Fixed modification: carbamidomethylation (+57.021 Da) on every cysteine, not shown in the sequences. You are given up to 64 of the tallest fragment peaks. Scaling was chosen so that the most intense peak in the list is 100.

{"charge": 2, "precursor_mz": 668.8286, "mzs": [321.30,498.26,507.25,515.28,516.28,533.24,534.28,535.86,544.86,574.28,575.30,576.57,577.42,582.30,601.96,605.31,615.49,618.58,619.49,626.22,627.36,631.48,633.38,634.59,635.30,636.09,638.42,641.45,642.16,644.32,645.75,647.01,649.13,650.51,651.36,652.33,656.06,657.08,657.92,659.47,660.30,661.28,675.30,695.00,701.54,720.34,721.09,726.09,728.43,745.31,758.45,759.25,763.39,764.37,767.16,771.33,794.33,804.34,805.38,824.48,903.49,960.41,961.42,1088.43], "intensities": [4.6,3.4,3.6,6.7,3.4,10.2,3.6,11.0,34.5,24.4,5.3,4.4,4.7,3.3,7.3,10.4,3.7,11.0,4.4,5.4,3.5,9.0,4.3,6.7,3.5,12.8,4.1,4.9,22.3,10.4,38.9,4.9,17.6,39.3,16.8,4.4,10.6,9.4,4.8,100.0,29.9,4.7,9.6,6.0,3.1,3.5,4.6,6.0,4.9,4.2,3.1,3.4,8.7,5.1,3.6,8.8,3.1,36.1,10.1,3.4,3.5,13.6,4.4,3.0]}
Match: TFQGVETPSQSR - 0.99
Elemental formula: C56H89N17O21
Calculated mass: 1335.6419 Da
Neutral mass: 1335.643 Da
Residues whose order the peaks leave open: P8-R12
Ion assignments: 515.28 b5-H2O; 533.24 b5; 534.28 b5 M+1; 535.86 y10-H2O++; 544.86 y10++; 574.28 y5; 575.30 y5 M+1; 618.58 y11++; 644.32 b6-H2O; 659.47 precursor-H2O++; 675.30 y6; 745.31 b7-H2O; 763.39 b7; 764.37 b7 M+1; 804.34 y7; 805.38 y7 M+1; 903.49 y8; 960.41 y9; 961.42 y9 M+1; 1088.43 y10

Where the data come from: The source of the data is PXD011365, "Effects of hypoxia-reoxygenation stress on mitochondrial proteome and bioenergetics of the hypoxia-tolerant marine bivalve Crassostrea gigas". organism=Magallana gigas. Conditions of this sample: material: gill mitochondria; extract: phosphoprotein-enriched mitochondrial proteins. Digestion enzyme: trypsin. Fragments were measured at unit resolution, so match them within 0.5 m/z.